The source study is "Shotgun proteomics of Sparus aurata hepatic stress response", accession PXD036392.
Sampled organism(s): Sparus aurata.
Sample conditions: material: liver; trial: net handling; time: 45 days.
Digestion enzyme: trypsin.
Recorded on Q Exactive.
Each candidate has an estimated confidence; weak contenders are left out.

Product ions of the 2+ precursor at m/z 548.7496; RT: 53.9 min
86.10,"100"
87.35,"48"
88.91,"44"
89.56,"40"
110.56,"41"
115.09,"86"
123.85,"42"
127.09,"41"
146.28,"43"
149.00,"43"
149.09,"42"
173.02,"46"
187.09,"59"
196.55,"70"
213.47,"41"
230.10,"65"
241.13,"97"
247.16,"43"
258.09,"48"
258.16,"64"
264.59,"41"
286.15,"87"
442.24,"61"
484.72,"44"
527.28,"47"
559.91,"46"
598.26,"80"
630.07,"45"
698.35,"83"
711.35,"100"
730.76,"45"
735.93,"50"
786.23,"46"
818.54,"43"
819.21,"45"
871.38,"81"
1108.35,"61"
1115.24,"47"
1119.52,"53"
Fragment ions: [(86.10, "imm. L/I"), (484.72, "y7++"), (598.26, "y4"), (711.35, "y5"), (871.38, "y6")]
Peptide: AGPC[+57.0215]IYEMR (prob. 99%)
Mods: carbamidomethylation on C4
Monoisotopic mass: 1095.4841 Da
Precursor error: +0.5 ppm
Matched intensity: 18%
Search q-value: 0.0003
Protein's organism: Sparus aurata
Order not fixed by the main ion series: A1-G2, Y6-R9